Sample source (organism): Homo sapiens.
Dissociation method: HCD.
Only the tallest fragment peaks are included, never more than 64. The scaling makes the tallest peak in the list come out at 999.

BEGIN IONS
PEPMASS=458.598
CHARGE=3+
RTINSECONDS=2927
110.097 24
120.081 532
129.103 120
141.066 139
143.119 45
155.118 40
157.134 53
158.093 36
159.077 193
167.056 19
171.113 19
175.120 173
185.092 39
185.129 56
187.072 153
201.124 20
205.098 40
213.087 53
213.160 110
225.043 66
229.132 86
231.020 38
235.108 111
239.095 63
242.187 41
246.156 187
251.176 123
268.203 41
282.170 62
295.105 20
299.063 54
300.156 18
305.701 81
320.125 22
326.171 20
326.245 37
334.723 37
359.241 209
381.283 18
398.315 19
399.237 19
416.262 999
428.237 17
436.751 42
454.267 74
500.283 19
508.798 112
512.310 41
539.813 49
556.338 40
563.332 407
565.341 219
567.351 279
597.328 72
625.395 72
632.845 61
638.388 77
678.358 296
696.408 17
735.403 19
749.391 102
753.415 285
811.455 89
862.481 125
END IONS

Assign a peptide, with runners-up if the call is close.
[Acetyl]-ELVKIADFGLAR, 0.99

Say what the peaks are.
imm(F) 120.081
internal-GL-CO 143.119
internal-IA-CO 157.134
y1-NH3 158.093
internal-AD-CO 159.077
internal-GL 171.113
y1 175.120
internal-IA 185.129
internal-AD 187.072
internal-FG 205.098
internal-LV 213.160
y2-NH3 229.132
internal-KI 242.187
y2 246.156
y5²⁺ 282.170
internal-IAD 300.156
internal-DFG 320.125
y3 359.241
y4-NH3 399.237
y4 416.262
b4 512.310
y5 563.332
b5 625.395
y6 678.358
y7 749.391
b7 811.455
y8 862.481